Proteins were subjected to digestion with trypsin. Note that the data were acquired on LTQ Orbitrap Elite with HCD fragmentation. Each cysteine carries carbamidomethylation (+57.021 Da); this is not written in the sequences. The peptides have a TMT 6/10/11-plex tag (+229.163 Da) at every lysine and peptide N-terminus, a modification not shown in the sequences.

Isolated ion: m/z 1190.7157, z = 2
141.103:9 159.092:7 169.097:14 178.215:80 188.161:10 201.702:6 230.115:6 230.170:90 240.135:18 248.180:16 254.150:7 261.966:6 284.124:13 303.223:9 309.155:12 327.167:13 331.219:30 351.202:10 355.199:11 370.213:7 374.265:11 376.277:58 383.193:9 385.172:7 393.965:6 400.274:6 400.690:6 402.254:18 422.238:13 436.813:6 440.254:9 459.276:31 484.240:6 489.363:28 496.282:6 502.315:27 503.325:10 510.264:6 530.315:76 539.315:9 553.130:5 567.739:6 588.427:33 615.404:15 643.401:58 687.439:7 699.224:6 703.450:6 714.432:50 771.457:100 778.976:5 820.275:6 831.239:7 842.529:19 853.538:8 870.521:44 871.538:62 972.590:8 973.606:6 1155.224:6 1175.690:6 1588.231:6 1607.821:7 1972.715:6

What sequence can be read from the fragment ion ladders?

The 2+ precursor at m/z 1190.7157 corresponds to a neutral mass of 2379.417 Da.

y ladder, read from the C-terminal end, beginning with water plus a proton (19.018):
y1 376.277: +357.259 = K(+229.16)
y2 489.363: +113.086 = L/I
y3 588.427: +99.064 = V
y4 703.450: +115.023 = D
y6 871.538: +168.088 = possibly A + P
y7 972.590: +101.052 = T
Gap from the last y ion to MH+: 1407.83 = an unassigned stretch

b series (read from the N-terminus; start 1.007, a proton):
b1 331.219: +330.212 = T with the terminal +229.16
b2 402.254: +71.035 = A
b3 459.276: +57.022 = G
b4 530.315: +71.039 = A
b5 643.401: +113.086 = L/I
b6 714.432: +71.031 = A
b7 771.457: +57.025 = G
b8 870.521: +99.064 = V

Across the two ladders, b 870.521 to the complement of y 972.590: 538.32 = an unassigned stretch

Sequence with mass gaps: TAGALAGV[538.32]T[168.088]DVLK. L is written for L/I.

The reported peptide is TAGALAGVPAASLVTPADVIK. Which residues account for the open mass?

The gap of 538.32 is PAASLV, calculated 538.311.
The gap of 168.088 is PA, calculated 168.090.
The whole peptide comes to 2379.414 Da, against 2379.417 measured.

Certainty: 0.99
Explained peaks:
| m/z | ion |
|---|---|
| 376.277 | y1 |
| 489.363 | y2 |
| 588.427 | y3 |
| 703.450 | y4 |
| 871.538 | y6 |
| 972.590 | y7 |
| 331.219 | b1 |
| 402.254 | b2 |
| 459.276 | b3 |
| 530.315 | b4 |
| 643.401 | b5 |
| 714.432 | b6 |
| 771.457 | b7 |
| 870.521 | b8 |
| 853.538 | y6-H2O |
| 303.223 | a1 |
| 374.265 | a2 |
| 502.315 | a4 |
| 615.404 | a5 |
| 842.529 | a8 |
| 141.103 | int. PA-CO |
| 169.097 | int. PA |
| 230.115 | int. AAS |
| 240.135 | int. PAA |
| 254.150 | int. GVP |
| 284.124 | int. PAD |
| 327.167 | int. PAAS |
| 383.193 | int. PADV |
| 385.172 | int. TPAD |
| 539.315 | int. PAASLV |
| 230.170 | intact tag |